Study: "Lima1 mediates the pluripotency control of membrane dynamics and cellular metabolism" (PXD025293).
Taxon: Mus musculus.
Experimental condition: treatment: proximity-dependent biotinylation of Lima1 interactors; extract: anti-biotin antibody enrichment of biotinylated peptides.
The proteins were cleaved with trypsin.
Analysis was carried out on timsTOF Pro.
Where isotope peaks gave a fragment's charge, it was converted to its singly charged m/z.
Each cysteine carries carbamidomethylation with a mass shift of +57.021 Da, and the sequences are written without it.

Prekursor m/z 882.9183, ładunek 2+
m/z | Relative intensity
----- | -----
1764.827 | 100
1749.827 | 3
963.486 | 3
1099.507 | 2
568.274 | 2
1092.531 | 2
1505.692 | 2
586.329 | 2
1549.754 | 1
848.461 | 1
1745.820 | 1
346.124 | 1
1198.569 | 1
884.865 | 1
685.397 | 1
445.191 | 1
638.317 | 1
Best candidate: SEEVDLEDYVARPDK
Probability: 90%
Chemical formula: C75H117N19O30 | Matched intensity: 88% | Bond coverage: 7 of 14 | Source protein: 26S proteasome regulatory subunit 6B (Psmc4, P54775) | Residues: 355-369 | Taxon: Mus musculus | Order not fixed by the main ion series: S1-E3, D5-L6, A11-K15
Matched peaks: 586.33 (y5), 685.40 (y6), 848.46 (y7), 963.49 (y8), 1092.53 (y9), 346.12 (b3), 445.19 (b4), 1764.83 (prec)